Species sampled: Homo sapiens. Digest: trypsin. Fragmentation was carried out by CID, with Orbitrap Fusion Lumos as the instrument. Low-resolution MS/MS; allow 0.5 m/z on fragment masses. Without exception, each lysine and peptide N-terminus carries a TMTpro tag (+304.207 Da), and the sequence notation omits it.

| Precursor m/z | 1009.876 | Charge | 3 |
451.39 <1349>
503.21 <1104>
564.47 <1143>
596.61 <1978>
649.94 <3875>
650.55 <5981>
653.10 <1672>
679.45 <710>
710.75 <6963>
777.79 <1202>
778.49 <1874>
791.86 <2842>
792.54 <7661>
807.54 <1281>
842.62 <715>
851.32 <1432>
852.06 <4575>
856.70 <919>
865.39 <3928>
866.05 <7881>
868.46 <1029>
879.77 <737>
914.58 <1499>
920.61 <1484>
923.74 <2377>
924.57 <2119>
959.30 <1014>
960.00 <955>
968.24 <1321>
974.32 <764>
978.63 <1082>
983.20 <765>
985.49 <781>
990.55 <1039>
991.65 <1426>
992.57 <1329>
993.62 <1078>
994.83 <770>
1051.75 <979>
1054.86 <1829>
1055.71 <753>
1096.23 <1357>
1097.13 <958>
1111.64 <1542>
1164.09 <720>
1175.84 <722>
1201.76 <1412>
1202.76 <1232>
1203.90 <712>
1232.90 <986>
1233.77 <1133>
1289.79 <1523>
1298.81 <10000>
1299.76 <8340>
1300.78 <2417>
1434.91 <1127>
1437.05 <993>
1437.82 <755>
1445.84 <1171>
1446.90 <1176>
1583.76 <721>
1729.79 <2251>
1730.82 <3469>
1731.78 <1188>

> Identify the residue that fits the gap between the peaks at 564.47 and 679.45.
Observed 114.98, residue mass 115.03, matched to aspartate (D).

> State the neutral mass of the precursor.
M = (m/z − 1.00728) × 3 = 3026.606 Da.

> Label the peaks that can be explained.
1298.81 [y9], 1299.76 [y9 isotope], 710.75 [b9++], 865.39 [b11++], 649.94 [y9++], 791.86 [b10++], 1729.79 [b11], 596.61 [b7++], 1054.86 [b15++], 653.10 [b8++], 920.61 [y5], 991.65 [y6], 1201.76 [y8], 451.39 [y1], 807.54 [y4], 1202.76 [y8 isotope], 1446.90 [y10 isotope], 1445.84 [y10], 564.47 [y2], 503.21 [b6++], 868.46 [b5], 1232.90 [b18++], 856.70 [b11-H2O++], 679.45 [y3]

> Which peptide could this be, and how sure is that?
FSEAEHWLDYFPPLAIQDLK
Certainty: 99%

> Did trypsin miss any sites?
No missed cleavages.

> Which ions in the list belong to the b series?
b5, b6, b7, b8, b9, b10, b11, b15 and b18.

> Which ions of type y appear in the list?
y1, y2, y3, y4, y5, y6, y8, y9 and y10.